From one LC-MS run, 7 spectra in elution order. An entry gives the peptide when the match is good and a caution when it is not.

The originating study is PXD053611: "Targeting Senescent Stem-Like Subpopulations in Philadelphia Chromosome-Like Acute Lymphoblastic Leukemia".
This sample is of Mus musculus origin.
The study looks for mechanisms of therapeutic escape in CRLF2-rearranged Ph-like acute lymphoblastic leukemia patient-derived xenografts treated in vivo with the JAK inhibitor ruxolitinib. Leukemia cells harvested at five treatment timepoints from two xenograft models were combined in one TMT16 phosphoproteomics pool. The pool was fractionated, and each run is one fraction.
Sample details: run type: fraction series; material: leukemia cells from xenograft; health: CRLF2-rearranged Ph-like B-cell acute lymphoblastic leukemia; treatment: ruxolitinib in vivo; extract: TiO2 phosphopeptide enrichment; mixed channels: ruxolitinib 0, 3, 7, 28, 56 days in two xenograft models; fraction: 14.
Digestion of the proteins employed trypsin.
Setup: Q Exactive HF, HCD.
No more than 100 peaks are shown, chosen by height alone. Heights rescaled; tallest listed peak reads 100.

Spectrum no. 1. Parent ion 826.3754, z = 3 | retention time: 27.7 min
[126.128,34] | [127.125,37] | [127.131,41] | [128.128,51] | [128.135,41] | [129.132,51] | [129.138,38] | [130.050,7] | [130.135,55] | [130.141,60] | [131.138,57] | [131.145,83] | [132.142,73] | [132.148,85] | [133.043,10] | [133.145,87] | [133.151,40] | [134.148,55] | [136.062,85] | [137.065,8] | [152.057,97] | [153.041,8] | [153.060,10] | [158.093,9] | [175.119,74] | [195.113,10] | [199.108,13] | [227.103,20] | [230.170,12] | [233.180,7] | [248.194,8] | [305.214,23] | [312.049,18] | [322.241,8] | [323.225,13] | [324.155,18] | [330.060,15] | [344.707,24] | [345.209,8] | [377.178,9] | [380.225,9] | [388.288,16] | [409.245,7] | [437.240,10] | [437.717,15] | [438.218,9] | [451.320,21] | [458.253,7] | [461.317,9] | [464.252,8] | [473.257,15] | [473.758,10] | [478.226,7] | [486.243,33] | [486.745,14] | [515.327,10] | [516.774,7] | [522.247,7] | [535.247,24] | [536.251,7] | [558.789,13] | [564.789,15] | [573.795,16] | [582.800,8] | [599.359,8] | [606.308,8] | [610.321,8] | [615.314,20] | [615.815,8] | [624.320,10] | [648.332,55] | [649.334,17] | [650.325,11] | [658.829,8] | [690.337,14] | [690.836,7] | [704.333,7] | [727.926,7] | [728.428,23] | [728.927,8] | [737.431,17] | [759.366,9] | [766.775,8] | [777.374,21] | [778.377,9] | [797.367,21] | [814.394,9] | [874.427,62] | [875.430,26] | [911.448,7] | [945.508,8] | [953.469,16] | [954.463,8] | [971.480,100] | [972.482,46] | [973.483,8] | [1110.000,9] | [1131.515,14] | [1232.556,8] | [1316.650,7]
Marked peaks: nothing assigned
Interpretation: unidentified
Measured neutral mass: 2476.104 Da

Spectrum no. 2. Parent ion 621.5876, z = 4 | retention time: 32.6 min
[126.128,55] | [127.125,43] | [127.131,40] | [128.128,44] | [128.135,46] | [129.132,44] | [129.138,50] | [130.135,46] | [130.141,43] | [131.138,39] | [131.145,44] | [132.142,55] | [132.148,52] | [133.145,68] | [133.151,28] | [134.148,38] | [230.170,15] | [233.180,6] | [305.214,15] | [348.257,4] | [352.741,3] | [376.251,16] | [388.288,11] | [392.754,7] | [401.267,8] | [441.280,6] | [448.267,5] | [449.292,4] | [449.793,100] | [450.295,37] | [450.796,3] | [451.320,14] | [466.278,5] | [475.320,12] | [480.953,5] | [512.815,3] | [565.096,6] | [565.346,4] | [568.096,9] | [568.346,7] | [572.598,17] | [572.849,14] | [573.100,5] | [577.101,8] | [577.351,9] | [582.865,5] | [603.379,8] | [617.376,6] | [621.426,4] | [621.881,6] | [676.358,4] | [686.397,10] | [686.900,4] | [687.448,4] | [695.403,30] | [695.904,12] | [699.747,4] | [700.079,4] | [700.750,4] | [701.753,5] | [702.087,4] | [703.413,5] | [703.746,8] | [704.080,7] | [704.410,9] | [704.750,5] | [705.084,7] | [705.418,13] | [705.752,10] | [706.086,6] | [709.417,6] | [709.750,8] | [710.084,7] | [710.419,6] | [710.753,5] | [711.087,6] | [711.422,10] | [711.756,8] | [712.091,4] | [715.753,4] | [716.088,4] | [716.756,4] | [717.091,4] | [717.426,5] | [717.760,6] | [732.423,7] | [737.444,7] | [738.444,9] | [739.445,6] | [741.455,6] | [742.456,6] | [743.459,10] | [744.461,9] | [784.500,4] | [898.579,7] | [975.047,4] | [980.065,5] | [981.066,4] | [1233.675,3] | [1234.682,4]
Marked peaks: {"451.32": "y1", "352.74": "y3^2+", "401.27": "y4^2+", "898.58": "y5", "449.79": "y5^2+", "376.25": "b1", "475.32": "b2", "603.38": "b3", "732.42": "b4", "582.87": "b5^2+", "687.45": "y3-NH3", "784.50": "y4-NH3", "392.75": "y4-NH3^2+", "441.28": "y5-NH3^2+", "617.38": "b6-H3PO4^2+", "348.26": "a1", "448.27": "int PPPR", "305.21": "cleaved tag", "126.13": "reporter", "127.13": "reporter", "127.13": "reporter", "128.13": "reporter", "128.14": "reporter", "129.13": "reporter", "129.14": "reporter", "130.14": "reporter", "130.14": "reporter", "131.14": "reporter", "131.15": "reporter", "132.14": "reporter", "132.15": "reporter", "133.15": "reporter", "133.15": "reporter", "134.15": "reporter", "450.30": "y5^2+ iso1", "450.80": "y5^2+ iso2"}
Interpretation: [+304.2071]-AVQEK[+304.2071]S[+79.9663]SS[+79.9663]PPPRK[+304.2071]
Assignment confidence: good, 95%
PTMs: a TMTpro tag on the N-terminus, a TMTpro tag on K5, phosphorylation on S6, phosphorylation on S8 and a TMTpro tag on K13
Formula: C84[13C]21H180N22[15N]6O35P2
Measured neutral mass: 2482.321 Da
Order not fixed by the main ion series: S6-S8, P11-R12

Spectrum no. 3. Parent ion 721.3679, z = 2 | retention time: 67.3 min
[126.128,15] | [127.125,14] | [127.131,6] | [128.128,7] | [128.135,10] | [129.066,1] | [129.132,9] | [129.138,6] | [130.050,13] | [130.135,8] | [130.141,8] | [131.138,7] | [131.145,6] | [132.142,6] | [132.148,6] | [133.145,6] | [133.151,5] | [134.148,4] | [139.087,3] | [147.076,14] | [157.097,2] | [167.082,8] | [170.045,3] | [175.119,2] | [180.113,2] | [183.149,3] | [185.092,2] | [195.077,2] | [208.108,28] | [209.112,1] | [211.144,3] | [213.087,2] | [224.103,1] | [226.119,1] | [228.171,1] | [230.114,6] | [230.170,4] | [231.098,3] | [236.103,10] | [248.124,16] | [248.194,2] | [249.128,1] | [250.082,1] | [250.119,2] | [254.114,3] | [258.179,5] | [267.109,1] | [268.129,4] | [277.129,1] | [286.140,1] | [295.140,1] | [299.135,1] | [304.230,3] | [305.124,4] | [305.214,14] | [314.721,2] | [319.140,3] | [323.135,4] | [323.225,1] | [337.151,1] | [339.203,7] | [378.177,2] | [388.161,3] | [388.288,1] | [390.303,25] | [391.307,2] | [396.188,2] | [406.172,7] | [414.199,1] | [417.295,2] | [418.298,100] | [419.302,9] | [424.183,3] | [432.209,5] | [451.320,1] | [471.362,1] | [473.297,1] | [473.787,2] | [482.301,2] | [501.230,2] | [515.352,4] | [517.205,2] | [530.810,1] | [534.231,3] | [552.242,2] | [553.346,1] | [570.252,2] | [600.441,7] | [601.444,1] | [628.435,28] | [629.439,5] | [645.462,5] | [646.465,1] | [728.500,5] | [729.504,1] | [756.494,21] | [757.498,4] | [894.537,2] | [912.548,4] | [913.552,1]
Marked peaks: {"147.08": "y1", "248.12": "y2", "432.21": "y4", "418.30": "b1", "515.35": "b2", "628.44": "b3", "756.49": "b4", "129.07": "y1-H2O", "230.11": "y2-H2O", "231.10": "y2-NH3", "414.20": "y4-H2O", "501.23": "y5-H3PO4", "912.55": "b6-H3PO4", "390.30": "a1", "600.44": "a3", "728.50": "a4", "157.10": "int PS-CO", "167.08": "int PS-H2O", "183.15": "int PL-CO", "185.09": "int PS", "211.14": "int PL", "268.13": "int PST-H2O", "286.14": "int PST", "339.20": "int PLQ", "305.21": "cleaved tag", "126.13": "reporter", "127.13": "reporter", "127.13": "reporter", "128.13": "reporter", "128.14": "reporter", "129.13": "reporter", "129.14": "reporter", "130.14": "reporter", "130.14": "reporter", "131.14": "reporter", "131.15": "reporter", "132.14": "reporter", "132.15": "reporter", "133.15": "reporter", "133.15": "reporter", "134.15": "reporter", "249.13": "y2 iso1", "391.31": "a1 iso1", "419.30": "b1 iso1", "601.44": "a3 iso1", "629.44": "b3 iso1", "729.50": "a4 iso1", "757.50": "b4 iso1", "913.55": "b6-H3PO4 iso1"}
Interpretation: [+304.2071]-LPLQSS[+79.9663]PSTQ
Assignment confidence: good, 90%
Other candidates: [+304.2071]-LPLQS[+79.9663]SPSTQ [speculative, 10%]
The fragments leave the site open.
PTMs: a TMTpro tag on the N-terminus and phosphorylation on S6
Formula: C53[13C]7H102N13[15N]2O23P
Measured neutral mass: 1440.721 Da
Order not fixed by the main ion series: S5-S6, P7-S8

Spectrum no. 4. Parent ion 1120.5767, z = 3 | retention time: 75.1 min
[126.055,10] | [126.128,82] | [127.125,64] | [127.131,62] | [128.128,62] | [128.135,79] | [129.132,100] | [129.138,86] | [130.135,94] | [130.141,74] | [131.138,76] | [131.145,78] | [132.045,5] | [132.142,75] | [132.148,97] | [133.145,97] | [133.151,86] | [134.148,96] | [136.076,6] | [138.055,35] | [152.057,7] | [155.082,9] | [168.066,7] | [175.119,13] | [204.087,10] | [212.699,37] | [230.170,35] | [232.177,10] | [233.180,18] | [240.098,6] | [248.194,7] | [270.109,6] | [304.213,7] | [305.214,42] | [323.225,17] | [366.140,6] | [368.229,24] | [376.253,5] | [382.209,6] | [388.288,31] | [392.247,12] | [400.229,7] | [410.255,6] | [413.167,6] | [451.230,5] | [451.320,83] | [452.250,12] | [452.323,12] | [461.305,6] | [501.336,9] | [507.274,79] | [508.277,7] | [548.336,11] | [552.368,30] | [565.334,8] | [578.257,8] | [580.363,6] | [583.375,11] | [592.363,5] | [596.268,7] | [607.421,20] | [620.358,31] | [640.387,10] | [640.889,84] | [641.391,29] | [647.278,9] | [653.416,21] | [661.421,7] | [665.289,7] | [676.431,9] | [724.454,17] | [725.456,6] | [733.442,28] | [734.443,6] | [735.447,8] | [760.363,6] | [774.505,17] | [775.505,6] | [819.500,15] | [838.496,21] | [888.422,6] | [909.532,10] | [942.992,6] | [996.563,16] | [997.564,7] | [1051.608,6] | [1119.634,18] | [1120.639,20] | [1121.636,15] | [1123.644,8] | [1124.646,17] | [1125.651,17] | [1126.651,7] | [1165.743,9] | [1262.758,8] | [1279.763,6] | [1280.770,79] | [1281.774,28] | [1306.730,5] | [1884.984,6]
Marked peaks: {"451.32": "y1", "552.37": "y2", "653.42": "y3", "724.45": "y4", "838.50": "y5", "909.53": "y6", "996.56": "y7", "392.25": "b1", "507.27": "b2", "620.36": "b3", "733.44": "b4", "1165.74": "b5", "583.38": "b5^2+", "1280.77": "b6", "640.89": "b6^2+", "1306.73": "y10-H3PO4", "1262.76": "b6-H2O", "592.36": "a3", "548.34": "int K[+304.2071]D", "661.42": "int LK[+304.2071]D", "774.51": "int DILK[+304.2071]", "305.21": "cleaved tag", "126.13": "reporter", "127.13": "reporter", "127.13": "reporter", "128.13": "reporter", "128.14": "reporter", "129.13": "reporter", "129.14": "reporter", "130.14": "reporter", "130.14": "reporter", "131.14": "reporter", "131.15": "reporter", "132.14": "reporter", "132.15": "reporter", "133.15": "reporter", "133.15": "reporter", "134.15": "reporter", "452.32": "y1 iso1", "508.28": "b2 iso1", "641.39": "b6^2+ iso1", "725.46": "y4 iso1", "734.44": "b4 iso1", "775.51": "int DILK[+304.2071] iso1", "997.56": "y7 iso1", "1281.77": "b6 iso1"}
Interpretation: [+304.2071]-SDILK[+304.2071]DPPS[+79.9663]EANS[+79.9663]IQSANATTK[+304.2071]
Assignment confidence: firm, 98%
PTMs: a TMTpro tag on the N-terminus, a TMTpro tag on K5, phosphorylation on S9, phosphorylation on S13 and a TMTpro tag on K22
Formula: C119[13C]21H236N30[15N]6O53P2
Measured neutral mass: 3358.708 Da
Order not fixed by the main ion series: P7-Q15

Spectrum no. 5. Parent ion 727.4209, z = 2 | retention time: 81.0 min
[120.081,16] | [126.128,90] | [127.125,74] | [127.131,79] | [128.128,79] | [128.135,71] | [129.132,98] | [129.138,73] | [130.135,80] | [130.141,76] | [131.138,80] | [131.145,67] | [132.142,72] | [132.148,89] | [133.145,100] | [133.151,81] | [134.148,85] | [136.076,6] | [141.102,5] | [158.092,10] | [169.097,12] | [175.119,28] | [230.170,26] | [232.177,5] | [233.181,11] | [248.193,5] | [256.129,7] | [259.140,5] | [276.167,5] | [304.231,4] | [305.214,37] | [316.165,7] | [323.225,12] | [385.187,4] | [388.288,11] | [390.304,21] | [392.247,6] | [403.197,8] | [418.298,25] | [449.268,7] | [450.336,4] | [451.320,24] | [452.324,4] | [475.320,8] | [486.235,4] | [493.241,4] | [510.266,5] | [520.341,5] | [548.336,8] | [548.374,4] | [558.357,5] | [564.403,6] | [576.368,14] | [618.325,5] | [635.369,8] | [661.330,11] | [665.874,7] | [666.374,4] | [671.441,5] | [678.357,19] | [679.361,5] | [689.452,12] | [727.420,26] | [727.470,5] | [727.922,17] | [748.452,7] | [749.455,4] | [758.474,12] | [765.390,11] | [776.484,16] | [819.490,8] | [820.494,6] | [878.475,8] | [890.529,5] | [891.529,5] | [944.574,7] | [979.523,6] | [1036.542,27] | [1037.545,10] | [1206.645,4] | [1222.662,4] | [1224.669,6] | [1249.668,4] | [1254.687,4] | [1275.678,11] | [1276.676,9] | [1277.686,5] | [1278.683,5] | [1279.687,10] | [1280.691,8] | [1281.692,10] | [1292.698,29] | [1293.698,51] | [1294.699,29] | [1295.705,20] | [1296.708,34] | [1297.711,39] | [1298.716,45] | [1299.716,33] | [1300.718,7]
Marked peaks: {"451.32": "y1", "618.33": "y2", "765.39": "y3", "878.48": "y4", "1036.54": "y6", "418.30": "b1", "576.37": "b3", "689.45": "b4", "520.34": "y2-H3PO4", "510.27": "y6-NH3^2+", "558.36": "b3-H2O", "671.44": "b4-H2O", "390.30": "a1", "548.37": "a3", "727.42": "parent^2+", "120.08": "F immonium", "305.21": "cleaved tag", "126.13": "reporter", "127.13": "reporter", "127.13": "reporter", "128.13": "reporter", "128.14": "reporter", "129.13": "reporter", "129.14": "reporter", "130.14": "reporter", "130.14": "reporter", "131.14": "reporter", "131.15": "reporter", "132.14": "reporter", "132.15": "reporter", "133.15": "reporter", "133.15": "reporter", "134.15": "reporter", "452.32": "y1 iso1", "727.92": "parent^2+ iso1", "1037.55": "y6 iso1"}
Interpretation: [+304.2071]-IASIFS[+79.9663]K[+304.2071]
Assignment confidence: fair, 65%
Measured neutral mass: 1452.827 Da
Looks chimeric with: [+304.2071]-SGVSLAALK[+304.2071] (2+), giving b2 449.27, b3 548.34, y2 564.40, b4 635.37, b5 748.45, b6 819.49, b7 890.53

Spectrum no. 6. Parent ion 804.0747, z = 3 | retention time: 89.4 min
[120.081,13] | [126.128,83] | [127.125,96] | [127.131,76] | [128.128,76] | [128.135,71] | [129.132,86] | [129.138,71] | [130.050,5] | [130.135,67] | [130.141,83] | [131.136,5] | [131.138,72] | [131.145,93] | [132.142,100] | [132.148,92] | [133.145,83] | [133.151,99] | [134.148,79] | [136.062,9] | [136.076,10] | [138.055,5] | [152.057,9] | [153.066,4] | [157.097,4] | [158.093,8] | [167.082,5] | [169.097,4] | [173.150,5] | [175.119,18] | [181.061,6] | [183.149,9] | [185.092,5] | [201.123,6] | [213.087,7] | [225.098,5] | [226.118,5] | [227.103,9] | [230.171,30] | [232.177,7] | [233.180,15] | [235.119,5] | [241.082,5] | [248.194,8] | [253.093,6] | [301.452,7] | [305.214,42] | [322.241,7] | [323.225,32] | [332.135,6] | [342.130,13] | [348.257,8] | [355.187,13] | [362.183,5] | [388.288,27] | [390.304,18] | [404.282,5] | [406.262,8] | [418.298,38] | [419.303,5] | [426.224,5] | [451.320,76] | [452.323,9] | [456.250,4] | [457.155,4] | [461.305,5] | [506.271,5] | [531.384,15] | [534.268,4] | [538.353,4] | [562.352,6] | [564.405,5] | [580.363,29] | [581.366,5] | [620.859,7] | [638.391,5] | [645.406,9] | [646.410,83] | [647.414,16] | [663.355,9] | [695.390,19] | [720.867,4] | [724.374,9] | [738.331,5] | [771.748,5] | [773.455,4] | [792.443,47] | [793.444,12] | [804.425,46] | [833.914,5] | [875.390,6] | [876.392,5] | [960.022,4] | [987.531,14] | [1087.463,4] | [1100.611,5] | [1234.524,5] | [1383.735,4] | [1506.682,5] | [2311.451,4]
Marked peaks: {"451.32": "y1", "580.36": "y2", "695.39": "y3", "792.44": "y4", "418.30": "b1", "531.38": "b2", "646.41": "b3", "987.53": "b6", "1100.61": "b7", "562.35": "y2-H2O", "456.25": "y5-H2O^2+", "663.36": "y9-H3PO4^2+", "720.87": "y10-H3PO4^2+", "833.91": "y12-H3PO4^2+", "1383.74": "b10-H3PO4", "390.30": "a1", "342.13": "int DPE", "457.16": "int DPED", "305.21": "cleaved tag", "126.13": "reporter", "127.13": "reporter", "127.13": "reporter", "128.13": "reporter", "128.14": "reporter", "129.13": "reporter", "129.14": "reporter", "130.14": "reporter", "130.14": "reporter", "131.14": "reporter", "131.14": "reporter", "131.15": "reporter", "132.14": "reporter", "132.15": "reporter", "133.15": "reporter", "133.15": "reporter", "134.15": "reporter", "419.30": "b1 iso1", "452.32": "y1 iso1", "581.37": "y2 iso1", "647.41": "b3 iso1", "793.44": "y4 iso1"}
Interpretation: [+304.2071]-LLDPEDIS[+79.9663]VDHPDEK[+304.2071]
Assignment confidence: firm, 99%
PTMs: a TMTpro tag on the N-terminus, phosphorylation on S8 and a TMTpro tag on K15
Formula: C90[13C]14H167N20[15N]4O38P
Measured neutral mass: 2409.202 Da
Order not fixed by the main ion series: P4-D6, S8-H11

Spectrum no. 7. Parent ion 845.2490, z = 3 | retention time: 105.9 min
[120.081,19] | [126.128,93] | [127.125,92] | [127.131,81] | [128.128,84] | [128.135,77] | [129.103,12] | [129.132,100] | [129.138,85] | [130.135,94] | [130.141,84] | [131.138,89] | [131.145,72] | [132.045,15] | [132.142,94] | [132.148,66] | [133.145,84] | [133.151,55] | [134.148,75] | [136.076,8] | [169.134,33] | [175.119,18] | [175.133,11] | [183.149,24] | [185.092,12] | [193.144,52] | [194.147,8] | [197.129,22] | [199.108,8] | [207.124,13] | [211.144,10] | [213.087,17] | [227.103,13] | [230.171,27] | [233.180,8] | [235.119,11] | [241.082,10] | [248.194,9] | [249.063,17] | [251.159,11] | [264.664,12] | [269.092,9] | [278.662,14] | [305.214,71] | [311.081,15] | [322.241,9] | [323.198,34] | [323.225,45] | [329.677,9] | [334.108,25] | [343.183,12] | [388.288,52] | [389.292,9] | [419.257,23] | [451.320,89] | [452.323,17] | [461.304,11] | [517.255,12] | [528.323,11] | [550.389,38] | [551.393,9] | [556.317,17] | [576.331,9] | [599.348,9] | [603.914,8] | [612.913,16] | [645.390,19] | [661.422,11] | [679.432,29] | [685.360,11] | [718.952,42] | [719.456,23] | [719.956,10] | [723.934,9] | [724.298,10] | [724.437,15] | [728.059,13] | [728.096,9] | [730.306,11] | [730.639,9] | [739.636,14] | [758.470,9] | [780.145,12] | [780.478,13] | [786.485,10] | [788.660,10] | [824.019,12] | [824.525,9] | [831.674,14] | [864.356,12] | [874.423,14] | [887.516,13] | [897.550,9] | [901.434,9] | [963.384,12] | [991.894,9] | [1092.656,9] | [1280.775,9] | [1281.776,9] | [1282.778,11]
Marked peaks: nothing assigned
Interpretation: no confident match
Measured neutral mass: 2532.725 Da